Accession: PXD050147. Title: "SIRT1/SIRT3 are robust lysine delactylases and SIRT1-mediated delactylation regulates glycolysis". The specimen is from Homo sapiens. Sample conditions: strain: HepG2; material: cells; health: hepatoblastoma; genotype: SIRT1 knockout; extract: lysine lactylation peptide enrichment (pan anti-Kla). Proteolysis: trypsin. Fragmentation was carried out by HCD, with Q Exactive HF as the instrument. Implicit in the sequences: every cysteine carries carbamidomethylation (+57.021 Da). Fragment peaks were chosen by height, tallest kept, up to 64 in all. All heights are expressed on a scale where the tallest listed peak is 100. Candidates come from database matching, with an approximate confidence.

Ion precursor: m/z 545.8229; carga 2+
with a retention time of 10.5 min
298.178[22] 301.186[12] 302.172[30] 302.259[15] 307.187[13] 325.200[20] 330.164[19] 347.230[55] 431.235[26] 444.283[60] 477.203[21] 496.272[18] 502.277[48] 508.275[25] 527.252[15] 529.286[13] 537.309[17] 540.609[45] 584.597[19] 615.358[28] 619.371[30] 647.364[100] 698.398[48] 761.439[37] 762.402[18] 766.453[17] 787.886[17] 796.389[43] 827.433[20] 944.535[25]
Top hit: APRPPQPK(lac)K
P(correct): 0.75
Other candidates: something else (0.25)
Precursor neutral mass: 1089.631 Da
Marked peaks:
298.178[22][PK(lac) internal] 301.186[12][?] 302.172[30][?] 302.259[15][?] 307.187[13][b3-H2O] 325.200[20][b3] 330.164[19][?] 347.230[55][y2] 431.235[26][?] 444.283[60][y3] 477.203[21][?] 496.272[18][?] 502.277[48][b5-NH3] 508.275[25][?] 527.252[15][?] 529.286[13][?] 537.309[17][precursor-NH3^2] 540.609[45][?] 584.597[19][?] 615.358[28][?] 619.371[30][a6] 647.364[100][b6] 698.398[48][?] 761.439[37][?] 762.402[18][?] 766.453[17][y6] 787.886[17][?] 796.389[43][?] 827.433[20][?] 944.535[25][b8]